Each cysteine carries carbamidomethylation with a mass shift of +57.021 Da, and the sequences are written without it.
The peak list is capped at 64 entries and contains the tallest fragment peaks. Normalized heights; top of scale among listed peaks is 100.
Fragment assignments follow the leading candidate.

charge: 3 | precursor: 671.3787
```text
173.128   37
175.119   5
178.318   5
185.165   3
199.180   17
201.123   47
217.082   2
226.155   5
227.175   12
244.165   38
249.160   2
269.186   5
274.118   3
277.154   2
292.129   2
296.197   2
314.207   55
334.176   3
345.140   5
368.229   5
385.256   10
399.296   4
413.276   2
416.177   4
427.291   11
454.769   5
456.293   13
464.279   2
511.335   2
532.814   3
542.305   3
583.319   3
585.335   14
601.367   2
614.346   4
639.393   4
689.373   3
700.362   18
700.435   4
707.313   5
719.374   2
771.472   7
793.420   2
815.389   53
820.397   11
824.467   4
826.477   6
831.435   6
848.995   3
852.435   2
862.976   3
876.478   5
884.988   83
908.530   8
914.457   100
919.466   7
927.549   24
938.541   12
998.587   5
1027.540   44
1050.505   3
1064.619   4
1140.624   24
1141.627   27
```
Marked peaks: 226.155 [y2-H2O] | 244.165 [y2] | 368.229 [b6-NH3^2] | 511.335 [b4] | 639.393 [b5] | 826.477 [y7] | 862.976 [y15-H2O^2] | 876.478 [b15-NH3^2] | 884.988 [b15^2] | 938.541 [b8]
Ranked matches:
1) RLLQQLADFTPLRTDPK | 85%
PTMs: none
Precursor mass error: -3.6 ppm
Explained intensity: 20%
Backbone bonds with an ion: 5 of 16
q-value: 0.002
Likely co-fragmented peptide: SILIVDDEAPIR (2+, m/z 670.88): 175.119 [y1] | 201.123 [b2] | 314.207 [b3] | 385.256 [y3] | 427.291 [b4] | 456.293 [y4] | 585.335 [y5] | 700.362 [y6] | 815.389 [y7] | 914.457 [y8] | 1027.540 [y9] | 1140.624 [y10]

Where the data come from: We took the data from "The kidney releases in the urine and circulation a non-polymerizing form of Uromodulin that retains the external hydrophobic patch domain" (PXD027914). Experimental condition: organism: Homo sapiens; method: Orbitrap Fusion Lumos, trypsin digest, EThcD. Protease for the digest: trypsin. Note that fragmentation was by HCD.